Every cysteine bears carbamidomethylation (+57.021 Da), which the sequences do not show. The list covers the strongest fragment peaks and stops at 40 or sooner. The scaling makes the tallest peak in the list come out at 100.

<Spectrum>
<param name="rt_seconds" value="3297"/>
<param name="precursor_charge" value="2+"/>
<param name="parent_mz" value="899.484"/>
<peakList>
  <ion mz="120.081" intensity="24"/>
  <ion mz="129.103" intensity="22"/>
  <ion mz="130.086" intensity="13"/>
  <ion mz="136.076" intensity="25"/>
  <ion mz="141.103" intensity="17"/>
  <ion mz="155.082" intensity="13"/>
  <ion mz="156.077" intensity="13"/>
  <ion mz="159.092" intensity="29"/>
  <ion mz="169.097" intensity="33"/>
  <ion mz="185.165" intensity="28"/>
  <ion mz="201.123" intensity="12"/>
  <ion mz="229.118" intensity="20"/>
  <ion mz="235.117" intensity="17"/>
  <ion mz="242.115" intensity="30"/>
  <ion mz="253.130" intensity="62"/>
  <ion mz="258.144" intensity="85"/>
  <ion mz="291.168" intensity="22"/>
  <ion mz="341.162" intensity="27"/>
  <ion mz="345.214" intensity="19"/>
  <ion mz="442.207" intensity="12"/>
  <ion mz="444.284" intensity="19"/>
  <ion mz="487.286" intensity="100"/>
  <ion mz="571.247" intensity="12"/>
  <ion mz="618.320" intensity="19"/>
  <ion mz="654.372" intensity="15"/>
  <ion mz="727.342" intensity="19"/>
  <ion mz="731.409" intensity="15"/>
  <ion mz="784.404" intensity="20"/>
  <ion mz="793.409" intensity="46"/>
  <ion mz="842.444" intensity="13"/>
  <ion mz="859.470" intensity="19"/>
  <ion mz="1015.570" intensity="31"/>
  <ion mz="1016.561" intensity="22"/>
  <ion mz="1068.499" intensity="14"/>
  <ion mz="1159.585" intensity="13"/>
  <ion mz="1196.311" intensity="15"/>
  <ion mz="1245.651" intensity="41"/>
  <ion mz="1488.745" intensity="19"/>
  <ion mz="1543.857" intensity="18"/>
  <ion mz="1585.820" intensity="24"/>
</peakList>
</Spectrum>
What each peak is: y1-H2O 129.103 | y1-NH3 130.086 | internal-PG 155.082 | imm. W 159.092 | a2 185.165 | y3 291.168 | internal-PGW 341.162 | internal-PGWT 442.207 | y5 487.286 | y6 618.320 | b6 654.372 | y7 731.409 | y15-H2O²⁺ 784.404 | y15²⁺ 793.409 | y8-NH3 842.444 | y8 859.470 | y10 1015.570 | y12 1245.651 | y14 1488.745 | y15 1585.820
Proposed peptide: VIPGWTEGVQLMPVGSK
Confidence: confident
Calculated monoisotopic mass: 1796.9495 Da; Intensity explained: 52%; Cleavages seen: 10 of 16; Precursor neutral mass: 1796.953 Da; Residues the ladder does not order: V1-I2, G4-W5, G8-V9, P13-V14, G15-K17

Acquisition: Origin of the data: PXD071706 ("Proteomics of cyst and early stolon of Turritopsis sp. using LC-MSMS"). Protein cleavage by trypsin. Mass spectrometer: LTQ Orbitrap. Fragmentation method: HCD.